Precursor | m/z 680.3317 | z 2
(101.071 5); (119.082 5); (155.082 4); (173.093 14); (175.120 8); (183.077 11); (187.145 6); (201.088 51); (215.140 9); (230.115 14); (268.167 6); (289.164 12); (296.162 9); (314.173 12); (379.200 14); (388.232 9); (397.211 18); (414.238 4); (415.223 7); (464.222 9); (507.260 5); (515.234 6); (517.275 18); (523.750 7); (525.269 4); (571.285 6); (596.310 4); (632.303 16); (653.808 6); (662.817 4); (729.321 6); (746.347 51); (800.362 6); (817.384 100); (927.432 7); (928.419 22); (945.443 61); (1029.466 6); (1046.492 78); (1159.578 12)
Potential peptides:
  EALTQANDEVNR (0.99)
Modifications: none | Molecular formula: C54H90N18O23 | Bond coverage: 10 of 11 | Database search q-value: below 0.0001 | Protein's organism: Acididesulfobacillus acetoxydans | Order not fixed by the main ion series: E1-A2
Fragment ions:
175.120,y1
289.164,y2
388.232,y3
517.275,y4
632.303,y5
746.347,y6
817.384,y7
945.443,y8
1046.492,y9
523.750,y9(2+)
1159.578,y10
201.088,b2
314.173,b3
415.223,b4
729.321,y6-NH3
800.362,y7-NH3
927.432,y8-H2O
928.419,y8-NH3
464.222,y8-H2O(2+)
1029.466,y9-NH3
515.234,y9-NH3(2+)
571.285,y10-H2O(2+)
183.077,b2-H2O
296.162,b3-H2O
397.211,b4-H2O
525.269,b5-H2O
596.310,b6-H2O
173.093,a2
187.145,int(LT-CO)
215.140,int(LT)
230.115,int(TQ)
414.238,int(ALTQ)
101.071,immonium Q

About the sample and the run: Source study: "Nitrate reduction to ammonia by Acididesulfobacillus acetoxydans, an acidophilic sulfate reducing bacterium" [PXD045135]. The origin of the sample is Acididesulfobacillus acetoxydans. Sample conditions: strain: DSM 29876; material: cells; medium: anoxic basal medium with glycerol and yeast extract; time: mid-exponential phase; treatment: nitrate as electron acceptor (20 mM nitrate). Digest: trypsin. MS instrument: Orbitrap Exploris 480 | fragmentation: HCD.